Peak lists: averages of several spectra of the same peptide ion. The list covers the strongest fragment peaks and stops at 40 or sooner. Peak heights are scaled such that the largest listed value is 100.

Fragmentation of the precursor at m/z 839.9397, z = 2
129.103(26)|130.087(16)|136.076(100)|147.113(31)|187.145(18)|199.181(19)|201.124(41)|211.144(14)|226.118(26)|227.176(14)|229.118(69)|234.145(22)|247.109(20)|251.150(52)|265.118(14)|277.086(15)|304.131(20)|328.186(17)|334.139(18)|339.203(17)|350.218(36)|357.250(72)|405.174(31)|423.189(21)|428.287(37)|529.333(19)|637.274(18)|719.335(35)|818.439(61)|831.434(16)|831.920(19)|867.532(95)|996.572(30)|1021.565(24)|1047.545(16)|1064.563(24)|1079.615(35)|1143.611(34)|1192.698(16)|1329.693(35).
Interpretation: ASYTLM(+15.99)EPQLTAPLK
Certainty: 0.99
Elemental formula: C75H123N17O24S; Calculated monoisotopic mass: 1677.8648 Da; Bonds covered: 8 of 14; Order not shown by the fragments: A1-T4, P8-L10, P13-L14
Peak assignments: {"y1": 147.113, "y3": 357.250, "y4": 428.287, "y5": 529.333, "y8": 867.532, "y9": 996.572, "y10": 1143.611, "b4": 423.189, "y1-H2O": 129.103, "y1-NH3": 130.087, "y10-CH4SO": 1079.615, "y11-CH4SO": 1192.698, "b3-H2O": 304.131, "b4-H2O": 405.174, "precursor-NH3(2+)": 831.434, "internal PL": 211.144, "internal PQ": 226.118, "internal YT-H2O": 247.109, "internal YT": 265.118, "internal M(+15.99)E": 277.086, "internal PQL": 339.203, "Y immonium": 136.076}

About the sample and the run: Sample organism: Escherichia coli. The method of fragmentation was HCD.